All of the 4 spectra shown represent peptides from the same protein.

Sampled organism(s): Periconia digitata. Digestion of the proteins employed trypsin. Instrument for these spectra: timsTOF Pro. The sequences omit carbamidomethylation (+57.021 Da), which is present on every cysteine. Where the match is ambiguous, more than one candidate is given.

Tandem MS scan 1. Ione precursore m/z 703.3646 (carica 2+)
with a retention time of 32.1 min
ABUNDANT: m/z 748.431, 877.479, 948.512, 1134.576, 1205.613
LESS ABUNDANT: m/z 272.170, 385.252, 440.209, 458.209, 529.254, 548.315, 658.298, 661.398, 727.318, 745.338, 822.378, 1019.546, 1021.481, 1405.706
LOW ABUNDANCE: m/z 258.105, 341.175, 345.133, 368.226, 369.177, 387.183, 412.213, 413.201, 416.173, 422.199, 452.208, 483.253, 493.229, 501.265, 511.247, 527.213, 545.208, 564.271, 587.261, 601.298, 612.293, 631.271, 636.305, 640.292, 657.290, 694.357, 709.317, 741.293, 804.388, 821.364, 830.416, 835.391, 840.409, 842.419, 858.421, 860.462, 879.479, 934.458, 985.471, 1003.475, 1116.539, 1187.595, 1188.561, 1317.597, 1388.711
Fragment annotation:
* 258.11 = int(ADA)
* 272.17 = y2
* 368.23 = y3-NH3
* 369.18 = b4-H2O
* 385.25 = y3
* 387.18 = b4
* 440.21 = b5-H2O
* 493.23 = int(ESIY)
* 501.27 = y9-H2O++
* 511.25 = b6-H2O
* 529.25 = b6
* 548.32 = y4
* 640.29 = b7-H2O
* 658.30 = b7
* 661.40 = y5
* 694.36 = precursor-H2O++
* 727.32 = b8-H2O
* 745.34 = b8
* 748.43 = y6
* 830.42 = a9
* 840.41 = b9-H2O
* 858.42 = b9
* 860.46 = y7-NH3
* 877.48 = y7
* 948.51 = y8
* 1003.48 = b10-H2O
* 1019.55 = y9
* 1021.48 = b10
* 1116.54 = b11-H2O
* 1134.58 = b11
* 1187.60 = y11-H2O
* 1188.56 = y11-NH3
* 1205.61 = y11
Top hit: SIADAAESIYIPR (prob. 99%)

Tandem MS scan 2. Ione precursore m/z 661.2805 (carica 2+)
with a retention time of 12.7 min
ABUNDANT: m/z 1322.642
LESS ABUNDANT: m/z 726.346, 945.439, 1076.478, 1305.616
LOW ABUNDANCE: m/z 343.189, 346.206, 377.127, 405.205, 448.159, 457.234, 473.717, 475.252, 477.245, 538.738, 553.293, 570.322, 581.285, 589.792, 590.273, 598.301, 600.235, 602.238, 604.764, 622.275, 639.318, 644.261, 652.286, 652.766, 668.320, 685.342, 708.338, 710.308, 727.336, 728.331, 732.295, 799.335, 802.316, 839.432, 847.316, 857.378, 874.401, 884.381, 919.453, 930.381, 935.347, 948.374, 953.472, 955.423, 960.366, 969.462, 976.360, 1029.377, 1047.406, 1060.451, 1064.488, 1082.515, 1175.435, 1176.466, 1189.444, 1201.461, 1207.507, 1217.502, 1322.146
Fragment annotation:
* 346.21 = y3
* 377.13 = b3
* 448.16 = b4
* 457.23 = y4-H2O
* 475.25 = y4
* 538.74 = y9++
* 590.27 = y5
* 652.29 = precursor-H2O++
* 652.77 = precursor-NH3++
* 710.31 = y6-NH3
* 727.34 = y6
* 732.30 = b6
* 847.32 = b7
* 857.38 = y7-NH3
* 874.40 = y7
* 945.44 = y8
* 976.36 = b8
* 1029.38 = b9-H2O
* 1047.41 = b9
* 1076.48 = y9
* 1175.44 = b10
* 1207.51 = y10
Top hit: NMMAFHDEAQK (prob. 99%)

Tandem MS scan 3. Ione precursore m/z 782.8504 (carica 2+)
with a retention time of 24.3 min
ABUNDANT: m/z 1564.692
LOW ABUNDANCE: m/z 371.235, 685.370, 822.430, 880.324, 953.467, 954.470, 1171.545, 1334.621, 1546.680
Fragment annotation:
* 371.24 = y3
* 685.37 = y5
* 822.43 = y6
* 880.32 = b7
* 953.47 = y7
* 954.47 = y7 iso1
* 1171.55 = y9
* 1564.69 = precursor
Top hit: TEYSMMHQWPVR (prob. 99%)

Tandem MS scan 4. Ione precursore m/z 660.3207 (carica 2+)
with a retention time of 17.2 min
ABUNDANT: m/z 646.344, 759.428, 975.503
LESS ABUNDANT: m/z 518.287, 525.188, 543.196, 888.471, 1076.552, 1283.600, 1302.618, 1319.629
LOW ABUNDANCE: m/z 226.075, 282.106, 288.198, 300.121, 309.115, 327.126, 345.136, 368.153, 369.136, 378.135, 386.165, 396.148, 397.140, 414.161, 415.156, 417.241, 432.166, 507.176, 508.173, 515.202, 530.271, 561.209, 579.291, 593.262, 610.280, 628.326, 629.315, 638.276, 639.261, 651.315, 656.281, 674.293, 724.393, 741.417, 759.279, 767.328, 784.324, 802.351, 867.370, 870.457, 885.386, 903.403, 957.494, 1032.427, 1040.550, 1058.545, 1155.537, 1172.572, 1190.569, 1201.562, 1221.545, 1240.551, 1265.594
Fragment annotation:
* 288.20 = y2
* 327.13 = b3-H2O
* 345.14 = b3
* 414.16 = b4-H2O
* 417.24 = y3
* 432.17 = b4
* 518.29 = y4
* 530.27 = y9-NH3++
* 543.20 = b5-H2O
* 561.21 = b5
* 628.33 = y5-H2O
* 629.32 = y5-NH3
* 646.34 = y5
* 651.32 = precursor-H2O++
* 656.28 = b6-H2O
* 674.29 = b6
* 741.42 = y6-H2O
* 759.43 = y6
* 802.35 = b7
* 870.46 = y7-H2O
* 885.39 = b8-H2O
* 888.47 = y7
* 903.40 = b8
* 957.49 = y8-H2O
* 975.50 = y8
* 1032.43 = b9
* 1058.55 = y9-H2O
* 1076.55 = y9
* 1172.57 = y10-H2O
* 1319.63 = precursor
Top hit: ENTSEIQTELR (prob. 99%)

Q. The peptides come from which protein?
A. V-type proton ATPase catalytic subunit A (PDIGIT_LOCUS2931, A0A9W4XRC1).

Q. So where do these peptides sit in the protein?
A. SIADAAESIYIPR (195-207), TEYSMMHQWPVR (288-299), NMMAFHDEAQK (630-640), ENTSEIQTELR (653-663).

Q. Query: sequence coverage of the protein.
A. 7% of the protein: 47 of 708 residues.